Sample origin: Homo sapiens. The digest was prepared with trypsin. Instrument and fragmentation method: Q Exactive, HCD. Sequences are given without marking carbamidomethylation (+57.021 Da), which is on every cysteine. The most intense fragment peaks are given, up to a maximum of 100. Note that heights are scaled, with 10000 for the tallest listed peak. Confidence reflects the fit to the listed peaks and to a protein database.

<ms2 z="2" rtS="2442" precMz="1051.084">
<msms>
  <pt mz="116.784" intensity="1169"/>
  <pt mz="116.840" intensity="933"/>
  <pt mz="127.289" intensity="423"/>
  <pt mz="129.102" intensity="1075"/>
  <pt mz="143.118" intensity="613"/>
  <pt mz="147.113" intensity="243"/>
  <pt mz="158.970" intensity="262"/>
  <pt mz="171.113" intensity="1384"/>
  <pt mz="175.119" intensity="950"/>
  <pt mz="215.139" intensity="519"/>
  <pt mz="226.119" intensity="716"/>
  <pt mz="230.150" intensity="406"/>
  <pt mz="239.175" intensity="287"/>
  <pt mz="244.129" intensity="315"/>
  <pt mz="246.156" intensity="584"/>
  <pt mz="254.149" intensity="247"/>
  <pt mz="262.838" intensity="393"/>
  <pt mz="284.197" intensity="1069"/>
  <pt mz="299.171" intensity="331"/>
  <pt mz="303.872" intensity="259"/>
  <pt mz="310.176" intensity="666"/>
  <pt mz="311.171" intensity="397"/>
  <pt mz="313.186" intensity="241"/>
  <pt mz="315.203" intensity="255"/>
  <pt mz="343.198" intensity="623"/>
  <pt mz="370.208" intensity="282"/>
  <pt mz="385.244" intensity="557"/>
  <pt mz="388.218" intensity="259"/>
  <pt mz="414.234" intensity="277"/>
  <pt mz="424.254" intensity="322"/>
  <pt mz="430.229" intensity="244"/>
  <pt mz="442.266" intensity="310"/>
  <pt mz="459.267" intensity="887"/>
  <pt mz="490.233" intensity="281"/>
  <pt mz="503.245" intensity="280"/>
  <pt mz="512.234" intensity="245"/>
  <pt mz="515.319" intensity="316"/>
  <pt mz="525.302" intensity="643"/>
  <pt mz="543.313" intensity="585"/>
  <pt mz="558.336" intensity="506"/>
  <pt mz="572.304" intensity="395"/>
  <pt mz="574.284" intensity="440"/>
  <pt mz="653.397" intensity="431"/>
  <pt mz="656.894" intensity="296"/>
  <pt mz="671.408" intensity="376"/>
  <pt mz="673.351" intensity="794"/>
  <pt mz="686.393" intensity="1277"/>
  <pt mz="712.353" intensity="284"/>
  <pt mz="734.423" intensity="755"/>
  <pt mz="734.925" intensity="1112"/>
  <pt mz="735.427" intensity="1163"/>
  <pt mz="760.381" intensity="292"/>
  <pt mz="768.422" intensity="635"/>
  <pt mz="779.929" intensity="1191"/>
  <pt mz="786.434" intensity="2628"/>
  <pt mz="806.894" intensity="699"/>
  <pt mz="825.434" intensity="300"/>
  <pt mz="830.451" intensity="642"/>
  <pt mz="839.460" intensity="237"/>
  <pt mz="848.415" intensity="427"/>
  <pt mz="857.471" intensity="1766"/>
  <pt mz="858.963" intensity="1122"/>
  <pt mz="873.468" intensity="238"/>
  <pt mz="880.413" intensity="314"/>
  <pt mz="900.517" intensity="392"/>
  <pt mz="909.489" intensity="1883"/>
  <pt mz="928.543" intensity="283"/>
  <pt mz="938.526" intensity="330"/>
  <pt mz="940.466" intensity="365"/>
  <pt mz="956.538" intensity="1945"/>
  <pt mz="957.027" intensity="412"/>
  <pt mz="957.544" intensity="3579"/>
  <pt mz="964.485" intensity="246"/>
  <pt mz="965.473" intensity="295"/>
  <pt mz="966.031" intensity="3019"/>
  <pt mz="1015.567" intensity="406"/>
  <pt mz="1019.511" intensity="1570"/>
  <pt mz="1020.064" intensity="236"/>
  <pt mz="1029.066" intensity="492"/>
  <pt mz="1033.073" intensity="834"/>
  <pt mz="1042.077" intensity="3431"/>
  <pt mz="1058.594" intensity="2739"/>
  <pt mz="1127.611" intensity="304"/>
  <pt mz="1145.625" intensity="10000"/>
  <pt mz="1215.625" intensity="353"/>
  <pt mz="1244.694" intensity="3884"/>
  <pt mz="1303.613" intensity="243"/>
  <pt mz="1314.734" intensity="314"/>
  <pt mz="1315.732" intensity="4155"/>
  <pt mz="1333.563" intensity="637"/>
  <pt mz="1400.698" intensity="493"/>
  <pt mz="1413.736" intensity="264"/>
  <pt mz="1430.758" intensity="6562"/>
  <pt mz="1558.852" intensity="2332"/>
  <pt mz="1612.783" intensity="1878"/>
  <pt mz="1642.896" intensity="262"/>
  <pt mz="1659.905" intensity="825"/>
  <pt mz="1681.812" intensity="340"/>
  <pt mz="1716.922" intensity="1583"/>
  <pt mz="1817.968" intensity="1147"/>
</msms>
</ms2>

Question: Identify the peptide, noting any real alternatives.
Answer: AVLTGTKDAVSTGLTGAVNVAR
How sure: confident, 99%

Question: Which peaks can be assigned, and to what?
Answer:
- 175.119: y1
- 246.156: y2
- 459.267: y4
- 558.336: y5
- 686.393: y7
- 900.517: y9
- 957.544: y10
- 1058.594: y11
- 1145.625: y12
- 1244.694: y13
- 1315.732: y14
- 1430.758: y15
- 1558.852: y16
- 779.929: y16++
- 1659.905: y17
- 830.451: y17++
- 1716.922: y18
- 858.963: y18++
- 1817.968: y19
- 909.489: y19++
- 966.031: y20++
- 1015.567: y21++
- 171.113: b2
- 284.197: b3
- 385.244: b4
- 442.266: b5
- 543.313: b6
- 671.408: b7
- 786.434: b8
- 857.471: b9
- 956.538: b10
- 1314.734: b14
- 1642.896: b18
- 1413.736: y15-NH3
- 957.027: y20-H2O++
- 424.254: b5-H2O
- 525.302: b6-H2O
- 653.397: b7-H2O
- 768.422: b8-H2O
- 839.460: b9-H2O
- 938.526: b10-H2O
- 143.118: a2
- 515.319: a6
- 928.543: a10
- 1042.077: p-H2O++
- 215.139: internal-LT
- 230.150: internal-TK
- 244.129: internal-KD
- 313.186: internal-VNV
- 343.198: internal-LTGA
- 388.218: internal-TGTK
- 414.234: internal-KDAV